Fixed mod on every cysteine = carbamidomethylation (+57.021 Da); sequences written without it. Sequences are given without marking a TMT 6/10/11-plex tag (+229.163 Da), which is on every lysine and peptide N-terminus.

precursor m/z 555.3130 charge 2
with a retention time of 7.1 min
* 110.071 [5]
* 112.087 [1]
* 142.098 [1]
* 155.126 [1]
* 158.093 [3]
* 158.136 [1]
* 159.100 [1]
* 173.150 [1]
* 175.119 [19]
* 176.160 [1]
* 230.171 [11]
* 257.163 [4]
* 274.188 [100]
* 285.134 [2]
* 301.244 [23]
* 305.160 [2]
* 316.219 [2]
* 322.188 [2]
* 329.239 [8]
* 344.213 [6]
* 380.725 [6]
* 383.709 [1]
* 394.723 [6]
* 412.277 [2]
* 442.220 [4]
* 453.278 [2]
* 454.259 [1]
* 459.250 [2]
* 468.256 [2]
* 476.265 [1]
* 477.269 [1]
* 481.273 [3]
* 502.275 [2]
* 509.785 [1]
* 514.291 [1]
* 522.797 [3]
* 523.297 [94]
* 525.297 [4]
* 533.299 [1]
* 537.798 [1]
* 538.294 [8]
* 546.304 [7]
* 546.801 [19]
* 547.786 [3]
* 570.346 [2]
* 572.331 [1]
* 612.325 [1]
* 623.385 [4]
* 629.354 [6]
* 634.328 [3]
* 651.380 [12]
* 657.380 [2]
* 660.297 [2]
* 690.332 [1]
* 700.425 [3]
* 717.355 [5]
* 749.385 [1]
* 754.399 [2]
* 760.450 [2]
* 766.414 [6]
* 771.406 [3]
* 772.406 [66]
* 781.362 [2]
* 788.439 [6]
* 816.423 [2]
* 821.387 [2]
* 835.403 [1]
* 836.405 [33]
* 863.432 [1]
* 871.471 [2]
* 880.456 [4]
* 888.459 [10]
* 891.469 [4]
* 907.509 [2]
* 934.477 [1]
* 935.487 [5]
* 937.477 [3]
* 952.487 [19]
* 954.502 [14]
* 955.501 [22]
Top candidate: NHGIHFR [0.99]
Chemical formula: C47[13C]4H77N16[15N]O11; Monoisotopic mass: 1108.6093 Da; Precursor error: +1.9 ppm; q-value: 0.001; Precursor neutral mass: 1108.611 Da
Explained peaks: y1 = 175.119 | y2 = 322.188 | y3 = 459.250 | y4 = 572.331 | y5 = 629.354 | y6 = 766.414 | y6 2+ = 383.709 | b1 = 344.213 | b2 = 481.273 | b3 = 538.294 | b4 = 651.380 | b5 = 788.439 | b5 2+ = 394.723 | b6 2+ = 468.256 | y1-NH3 = 158.093 | y2-NH3 = 305.160 | y3-NH3 = 442.220 | y5-NH3 = 612.325 | y6-NH3 = 749.385 | b5-NH3 = 771.406 | a1 = 316.219 | a2 = 453.278 | a4 = 623.385 | precursor-H2O 2+ = 546.304 | precursor-NH3 2+ = 546.801 | immonium H = 110.071 | immonium R-NH3 = 112.087 | intact tag = 230.171

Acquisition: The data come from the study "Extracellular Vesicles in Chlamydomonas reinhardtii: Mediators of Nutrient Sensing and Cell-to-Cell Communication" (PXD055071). The sample material stems from Chlamydomonas reinhardtii. Recorded for this sample: material: extracellular vesicles from culture medium. The protease here was trypsin. Acquisition: HCD on Orbitrap Fusion.